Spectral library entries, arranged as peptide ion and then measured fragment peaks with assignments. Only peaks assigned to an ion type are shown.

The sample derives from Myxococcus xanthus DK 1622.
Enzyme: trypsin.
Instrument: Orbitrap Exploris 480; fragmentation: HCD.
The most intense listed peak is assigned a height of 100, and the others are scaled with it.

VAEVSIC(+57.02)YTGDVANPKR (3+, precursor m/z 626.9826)
272.1623	7% = a3+;
296.1057	18% = internal-C(+57.02)Y-CO;
298.1401	11% = internal-EVS-H2O;
300.1555	89% = b3+;
303.2155	5% = y2+;
316.1500	7% = internal-EVS;
324.1014	7% = internal-C(+57.02)Y;
361.1539	18% = internal-SIC(+57.02);
371.2291	9% = a4+;
387.1883	7% = internal-AEVS;
399.2251	7% = b4+;
425.1487	9% = internal-C(+57.02)YT;
428.7363	9% = y8++;
479.2596	16% = y9++;
514.3136	15% = y4+;
560.7908	21% = y10++;
585.3477	26% = y5+;
631.7986	12% = y11-H2O++;
640.8068	87% = y11++;
684.4225	21% = y6+;
697.3514	40% = y12++;
740.8654	100% = y13++;
790.3978	33% = y14++;
799.4448	12% = y7+;
839.4338	23% = y8-NH3+;
845.9091	12% = y15-H2O++;
854.9199	38% = y15++;
856.4637	58% = y8+;
890.4360	33% = y16++;
957.5116	67% = y9+;
1120.5745	53% = y10+;
1280.6047	43% = y11+
Estimated probability: 0.99